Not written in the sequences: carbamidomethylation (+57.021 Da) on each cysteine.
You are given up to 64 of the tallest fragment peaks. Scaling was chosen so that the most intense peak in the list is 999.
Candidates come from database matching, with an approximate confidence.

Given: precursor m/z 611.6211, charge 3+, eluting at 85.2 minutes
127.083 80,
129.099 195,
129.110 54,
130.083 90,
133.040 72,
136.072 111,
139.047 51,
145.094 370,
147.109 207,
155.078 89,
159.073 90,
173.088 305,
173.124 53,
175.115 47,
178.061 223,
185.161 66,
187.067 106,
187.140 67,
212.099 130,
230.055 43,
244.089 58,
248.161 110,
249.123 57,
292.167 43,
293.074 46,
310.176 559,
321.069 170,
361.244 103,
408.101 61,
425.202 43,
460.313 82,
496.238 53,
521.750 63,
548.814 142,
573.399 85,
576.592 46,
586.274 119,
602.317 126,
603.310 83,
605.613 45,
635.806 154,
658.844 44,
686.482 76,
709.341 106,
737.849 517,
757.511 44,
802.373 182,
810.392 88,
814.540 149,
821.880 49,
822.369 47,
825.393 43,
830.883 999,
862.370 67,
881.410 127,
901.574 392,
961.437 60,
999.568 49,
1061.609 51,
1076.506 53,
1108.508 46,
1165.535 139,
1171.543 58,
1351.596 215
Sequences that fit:
1. ATGEGFVEFRNEADYK - 99%
Mods: none
Molecular formula: C81H117N21O28
Cleavages seen: 11 of 15
Protein match: RNA-binding protein 12 (RBM12, Q9NTZ6)
Residues: 470-485
Species: Homo sapiens
Labelled peaks:
292.17: y2-18
310.18: y2
425.20: y3
496.24: y4
521.75: y8^2
586.27: y9^2
605.61: prec-18^3
635.81: y10^2
709.34: y11^2
737.85: y12^2
802.37: y13^2
821.88: y14-18^2
822.37: y14-17^2
830.88: y14^2
881.41: y15^2
1076.51: b10-18
1171.54: y9

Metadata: The sample originates from Homo sapiens. Conditions of this sample: material: glioblastoma cell line cells. MS/MS fragmentation: HCD.